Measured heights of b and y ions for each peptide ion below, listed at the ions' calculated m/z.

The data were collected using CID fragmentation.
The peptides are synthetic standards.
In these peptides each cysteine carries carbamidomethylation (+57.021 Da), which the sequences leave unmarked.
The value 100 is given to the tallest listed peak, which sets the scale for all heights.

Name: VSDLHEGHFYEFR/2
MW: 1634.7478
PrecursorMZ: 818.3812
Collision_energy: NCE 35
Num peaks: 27
302.135 4 b3
322.187 30 y2
415.219 1 b4
451.230 7 y3
542.746 3 y8^2+
552.278 19 b5
593.270 3 b10^2+
611.275 54 y9^2+
614.293 22 y4
657.791 2 b11^2+
667.817 89 y10^2+
681.320 33 b6
725.331 17 y11^2+
731.325 2 b12^2+
738.342 12 b7
761.362 31 y5
768.847 21 y12^2+
875.401 15 b8
898.421 25 y6
955.442 100 y7
1022.469 15 b9
1084.485 82 y8
1185.532 10 b10
1221.544 30 y9
1314.575 32 b11
1334.628 2 y10
1461.643 6 b12

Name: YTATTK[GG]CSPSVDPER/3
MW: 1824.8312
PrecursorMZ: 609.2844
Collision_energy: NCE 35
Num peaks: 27
265.118 10 b2
400.201 26 y7^2+
401.214 23 y3
437.203 3 b4
443.717 6 y8^2+
470.713 1 b7^2+
514.229 5 b8^2+
516.241 12 y4
523.732 8 y9^2+
538.251 2 b5
562.756 2 b9^2+
615.310 4 y5
644.801 9 y10^2+
655.806 1 b11^2+
695.325 21 y11^2+
702.342 7 y6
713.319 5 b12^2+
745.849 27 y12^2+
761.846 1 b13^2+
780.389 4 b6
781.367 100 y13^2+
799.394 23 y7
831.891 10 y14^2+
886.427 4 y8
940.419 3 b7
1027.451 7 b8
1046.457 2 y9

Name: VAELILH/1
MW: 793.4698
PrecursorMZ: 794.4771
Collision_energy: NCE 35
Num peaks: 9
269.161 25 y2
300.155 8 b3
382.245 14 y3
413.239 37 b4
495.329 15 y4
526.324 100 b5
624.372 8 y5
639.408 63 b6
695.409 2 y6

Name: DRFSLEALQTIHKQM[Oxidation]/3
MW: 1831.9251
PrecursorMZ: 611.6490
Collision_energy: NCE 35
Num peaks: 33
272.135 4 b2
280.136 15 y4^2+
294.112 6 y2
336.679 7 y5^2+
387.202 13 y6^2+
410.203 26 b7^2+
419.204 6 b3
422.207 33 y3
451.232 11 y7^2+
466.745 19 b8^2+
506.236 7 b4
507.774 11 y8^2+
530.775 7 b9^2+
543.292 19 y9^2+
559.266 100 y4
581.299 26 b10^2+
619.320 7 b5
637.841 6 b11^2+
664.356 4 y11^2+
672.350 31 y5
706.370 35 b12^2+
707.872 11 y12^2+
748.362 41 b6
770.418 61 b13^2+
773.397 54 y6
781.406 13 y13^2+
819.400 85 b7
834.447 56 b14^2+
901.456 11 y7
932.484 41 b8
1060.542 13 b9
1161.590 7 b10
1274.674 13 b11

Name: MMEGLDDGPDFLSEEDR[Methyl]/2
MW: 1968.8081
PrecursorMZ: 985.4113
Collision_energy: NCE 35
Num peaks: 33
304.162 4 y2
392.131 6 b3
433.204 9 y3
449.152 3 b4
512.733 3 y8^2+
561.259 2 y9^2+
562.247 23 y4
647.283 2 y11^2+
649.279 82 y5
677.263 20 b6
761.339 3 y13^2+
762.363 49 y6
789.850 9 y14^2+
792.290 32 b7
849.312 9 b8
854.371 66 y15^2+
909.431 29 y7
919.891 8 y16^2+
946.365 2 b9
1024.458 4 y8
1061.391 15 b10
1121.511 48 y9
1178.532 100 y10
1208.460 14 b11
1293.559 57 y11
1321.544 27 b12
1408.576 74 b13
1521.670 8 y13
1537.619 4 b14
1578.692 17 y14
1666.661 3 b15
1707.734 3 y15
1781.688 5 b16

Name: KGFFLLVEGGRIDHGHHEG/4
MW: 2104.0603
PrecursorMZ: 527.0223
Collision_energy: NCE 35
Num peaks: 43
205.082 1 y2
268.614 2 y5^2+
297.176 1 b5^2+
337.144 9 y6^2+
342.141 5 y3
353.718 3 b6^2+
391.183 7 y11^3+
394.657 2 y7^2+
403.252 5 b7^2+
434.197 14 y12^3+
439.927 1 b12^3+
451.199 1 y8^2+
467.773 36 b8^2+
478.270 2 b13^3+
479.200 3 y4
480.261 7 b4
496.284 2 b9^2+
504.915 8 y14^3+
536.221 3 y5
542.610 2 y15^3+
557.760 6 y10^2+
586.271 36 y11^2+
588.650 5 b16^3+
591.632 5 y16^3+
593.345 28 b5
602.846 1 b11^2+
634.336 17 b17^3+
640.655 5 y17^3+
650.792 100 y12^2+
659.388 13 b12^2+
673.280 21 y6
677.350 2 b18^3+
700.327 60 y13^2+
706.429 49 b6
716.901 24 b13^2+
756.869 14 y14^2+
785.430 2 b14^2+
788.307 2 y7
805.497 10 b7
813.941 5 b15^2+
882.471 2 b16^2+
886.945 4 y16^2+
934.540 1 b8

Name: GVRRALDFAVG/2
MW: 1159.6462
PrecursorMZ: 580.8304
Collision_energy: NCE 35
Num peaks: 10
270.672 2 b5^2+
313.198 3 b3
327.214 3 b6^2+
384.727 100 b7^2+
458.262 5 b8^2+
469.299 1 b4
493.780 15 b9^2+
543.314 14 b10^2+
552.320 2 y10^2+
768.448 2 b7

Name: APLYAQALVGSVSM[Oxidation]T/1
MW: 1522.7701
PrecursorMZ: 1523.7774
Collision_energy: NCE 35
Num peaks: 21
445.245 4 b4
516.282 3 b5
540.233 1 y5
597.255 1 y6
644.340 18 b6
696.323 4 y7
715.377 14 b7
809.407 9 y8
828.461 35 b8
880.444 6 y9
927.530 100 b9
984.551 29 b10
1008.503 6 y10
1071.583 12 b11
1079.540 5 y11
1170.652 31 b12
1242.604 3 y12
1257.684 9 b13
1355.688 2 y13
1404.719 25 b14
1452.740 1 y14

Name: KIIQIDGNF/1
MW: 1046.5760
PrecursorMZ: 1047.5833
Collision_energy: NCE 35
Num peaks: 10
355.270 6 b3
452.178 5 y4
483.329 40 b4
565.262 4 y5
596.413 67 b5
693.320 10 y6
711.440 96 b6
768.461 30 b7
882.504 100 b8
919.488 30 y8

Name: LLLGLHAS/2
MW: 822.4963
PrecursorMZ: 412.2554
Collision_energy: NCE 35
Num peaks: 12
227.175 47 b2
299.171 4 y6^2+
314.146 3 y3
340.259 11 b3
355.713 6 y7^2+
359.734 2 b7^2+
397.281 3 b4
427.230 2 y4
484.251 22 y5
510.365 2 b5
597.336 100 y6
710.420 7 y7

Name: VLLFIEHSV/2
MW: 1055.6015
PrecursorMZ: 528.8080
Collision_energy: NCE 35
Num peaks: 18
205.118 3 y2
213.160 45 b2
326.244 25 b3
342.177 8 y3
422.732 23 y7^2+
426.753 1 b7^2+
470.269 16 b8^2+
471.220 35 y4
473.312 21 b4
479.274 7 y8^2+
584.304 34 y5
586.396 18 b5
715.439 5 b6
731.372 63 y6
844.456 100 y7
852.498 6 b7
939.530 4 b8
957.540 4 y8